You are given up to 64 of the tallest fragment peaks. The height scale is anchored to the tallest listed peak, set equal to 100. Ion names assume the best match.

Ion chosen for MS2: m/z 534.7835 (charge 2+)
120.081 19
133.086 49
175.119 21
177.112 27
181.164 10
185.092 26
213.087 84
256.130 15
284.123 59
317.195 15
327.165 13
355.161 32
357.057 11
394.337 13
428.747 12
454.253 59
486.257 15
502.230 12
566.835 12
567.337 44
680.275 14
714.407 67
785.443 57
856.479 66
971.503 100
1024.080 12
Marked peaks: y9 = 971.50, b2 = 213.09, y6 = 714.41, y8 = 856.48, y4 = 454.25, b3 = 284.12, y7 = 785.44, y5 = 567.34, b4 = 355.16, a2 = 185.09, y1 = 175.12, F immonium = 120.08, a3 = 256.13, y3 = 317.20, y9(2+) = 486.26, a4 = 327.17, y8(2+) = 428.75, b5 = 502.23
Peptide: PDAAFIHAAR 99%
Elemental formula: C48H73N15O13; Monoisotopic mass: 1067.5512 Da; Mass error: +1.1 ppm; Intensity explained: 83%; Backbone bonds with an ion: 8 of 9; Protein match: PAX3- and PAX7-binding protein 1 (PAXBP1, Q9Y5B6); Species: Homo sapiens; Measured neutral mass: 1067.552 Da; Cleavage: one end was not made by the enzyme; Order not shown by the fragments: none

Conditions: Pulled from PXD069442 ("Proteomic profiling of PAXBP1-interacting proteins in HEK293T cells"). Sample organism: Homo sapiens. Experimental condition: strain: HEK293T; material: cells; extract: in-gel tryptic digest of gel slices. For digestion, trypsin was used. The instrument in this experiment was Orbitrap Fusion; ions were fragmented by HCD.